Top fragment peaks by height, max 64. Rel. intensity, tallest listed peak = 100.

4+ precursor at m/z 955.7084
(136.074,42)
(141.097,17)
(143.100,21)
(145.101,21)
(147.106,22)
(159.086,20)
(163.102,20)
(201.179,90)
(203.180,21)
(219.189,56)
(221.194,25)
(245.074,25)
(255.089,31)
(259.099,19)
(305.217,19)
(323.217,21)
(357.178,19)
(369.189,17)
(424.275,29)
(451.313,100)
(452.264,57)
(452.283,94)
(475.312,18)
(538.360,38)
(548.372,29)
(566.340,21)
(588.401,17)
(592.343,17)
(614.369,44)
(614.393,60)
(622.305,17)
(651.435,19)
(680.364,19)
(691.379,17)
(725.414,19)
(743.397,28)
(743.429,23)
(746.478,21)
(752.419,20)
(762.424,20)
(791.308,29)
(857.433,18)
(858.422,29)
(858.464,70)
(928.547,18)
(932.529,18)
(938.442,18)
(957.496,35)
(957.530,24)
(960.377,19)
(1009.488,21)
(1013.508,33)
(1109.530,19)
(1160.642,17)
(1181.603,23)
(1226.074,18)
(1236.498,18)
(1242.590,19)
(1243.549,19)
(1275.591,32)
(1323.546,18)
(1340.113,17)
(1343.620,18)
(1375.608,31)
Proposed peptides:
  [iTRAQ8plex]-FPMFADN[Deamidated]DLSEFDESRDEVEALVDEYK[iTRAQ8plex]: 0.40
  [iTRAQ8plex]-FPMFADNDLSEFDESRDEVEALVDEYK[iTRAQ8plex] isolated at M+1: 0.25
  something else: 0.35
The extra dalton could be deamidation or an isotope peak.
Neutral mass: 3818.804 Da
What each peak is (first sequence):
- 451.313: y1 +K[iTRAQ8plex]
- 614.393: y2 +Y
- 743.429: y3 +E
- 858.464: y4 +D
- 957.530: y5 +V
- 452.283: b1 +[iTRAQ8plex]-F
- 680.364: b3 +PM
- 1013.508: b6 +FAD
- 1243.549: b8 +N[Deamidated]D
- 1275.591: b19^2+
- 1340.113: b20^2+ +E
- 1375.608: b21^2+ +A
- 725.414: y3-18
- 136.074: imm. Y
- 305.217: tag ion

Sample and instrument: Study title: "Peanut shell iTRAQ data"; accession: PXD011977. Organism: Arachis hypogaea. The sample was digested using trypsin. Spectra from TripleTOF 5600.